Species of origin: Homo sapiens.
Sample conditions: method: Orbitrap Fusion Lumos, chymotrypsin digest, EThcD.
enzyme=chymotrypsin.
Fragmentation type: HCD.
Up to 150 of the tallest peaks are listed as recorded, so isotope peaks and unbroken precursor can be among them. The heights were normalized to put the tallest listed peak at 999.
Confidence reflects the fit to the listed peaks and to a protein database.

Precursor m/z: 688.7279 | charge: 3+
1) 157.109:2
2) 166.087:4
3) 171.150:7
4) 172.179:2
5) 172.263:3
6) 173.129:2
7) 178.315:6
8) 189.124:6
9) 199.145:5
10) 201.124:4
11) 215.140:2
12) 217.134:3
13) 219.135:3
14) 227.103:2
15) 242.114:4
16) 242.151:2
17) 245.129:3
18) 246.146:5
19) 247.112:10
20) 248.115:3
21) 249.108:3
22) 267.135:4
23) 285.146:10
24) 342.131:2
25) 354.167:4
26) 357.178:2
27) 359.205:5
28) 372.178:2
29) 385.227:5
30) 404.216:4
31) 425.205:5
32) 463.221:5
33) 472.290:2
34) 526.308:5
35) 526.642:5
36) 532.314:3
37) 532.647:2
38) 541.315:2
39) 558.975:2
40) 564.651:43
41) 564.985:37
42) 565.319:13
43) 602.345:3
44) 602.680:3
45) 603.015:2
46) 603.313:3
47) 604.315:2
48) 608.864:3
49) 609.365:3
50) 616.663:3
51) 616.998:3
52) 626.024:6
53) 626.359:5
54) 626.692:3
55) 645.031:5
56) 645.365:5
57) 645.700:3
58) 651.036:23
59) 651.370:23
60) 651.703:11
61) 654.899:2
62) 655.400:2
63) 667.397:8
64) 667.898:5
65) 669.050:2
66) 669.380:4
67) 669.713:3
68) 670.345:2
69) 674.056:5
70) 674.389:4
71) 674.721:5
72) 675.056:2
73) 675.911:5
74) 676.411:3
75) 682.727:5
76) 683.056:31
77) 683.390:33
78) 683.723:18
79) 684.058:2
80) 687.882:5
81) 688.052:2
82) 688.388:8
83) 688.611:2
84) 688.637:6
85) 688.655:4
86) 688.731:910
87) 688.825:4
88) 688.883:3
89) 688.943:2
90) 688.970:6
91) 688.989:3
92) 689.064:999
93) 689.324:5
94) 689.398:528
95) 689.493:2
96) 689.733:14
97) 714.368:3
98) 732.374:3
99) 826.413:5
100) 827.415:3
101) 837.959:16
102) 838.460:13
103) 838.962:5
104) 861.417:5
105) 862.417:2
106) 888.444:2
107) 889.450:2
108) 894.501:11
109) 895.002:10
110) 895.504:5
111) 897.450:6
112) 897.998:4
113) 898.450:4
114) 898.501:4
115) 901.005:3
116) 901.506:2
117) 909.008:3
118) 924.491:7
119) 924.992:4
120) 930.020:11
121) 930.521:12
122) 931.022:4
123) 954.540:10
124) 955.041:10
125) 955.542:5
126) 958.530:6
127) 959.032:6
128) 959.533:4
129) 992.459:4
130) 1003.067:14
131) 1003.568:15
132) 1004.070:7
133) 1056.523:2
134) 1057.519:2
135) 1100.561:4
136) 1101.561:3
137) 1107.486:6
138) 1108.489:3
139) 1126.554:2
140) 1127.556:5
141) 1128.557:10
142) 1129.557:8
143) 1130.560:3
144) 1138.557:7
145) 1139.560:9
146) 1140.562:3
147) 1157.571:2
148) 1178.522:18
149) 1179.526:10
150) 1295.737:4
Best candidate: RLAGNTRIAQLRPEDLAGL
Probability: 0.90
Chemical formula: C88H154N30O27
Monoisotopic mass: 2063.1600 Da
Error: +0.9 ppm
Share of listed intensity explained: 36%
Organism: Homo sapiens
Observed mass: 2063.162 Da
Peaks accounted for: y(2) (189.124) | y(3)-18 (242.151) | internal-PED (342.131) | internal-DLAG (357.178) | b(7)^2 (385.227) | b(10)-18^2 (532.314) | b(10)^2 (541.315) | b(12)-17^2 (667.397) | b(12)-17^2+i (667.898) | b(12)^2 (675.911) | b(12)^2+i (676.411) | parent-18^3 (682.727) | parent-17^3 (683.056) | parent-17^3+i (683.390) | parent-17^3+2i (683.723) | parent-17^3+3i (684.058) | parent^3 (688.731) | y(7) (714.368) | b(15)-17^2 (837.959) | b(15)-17^2+i (838.460) | b(15)-17^2+2i (838.962) | b(16)-17^2 (894.501) | b(16)-17^2+i (895.002) | b(16)-17^2+2i (895.504) | y(17)^2 (897.998) | y(17)^2+i (898.501) | b(17)-17^2 (930.020) | b(17)-17^2+i (930.521) | b(17)-17^2+2i (931.022) | y(18)^2 (954.540) | y(18)^2+i (955.041) | y(18)^2+2i (955.542) | b(18)-17^2 (958.530) | b(18)-17^2+i (959.032) | b(18)-17^2+2i (959.533) | y(12) (1295.737)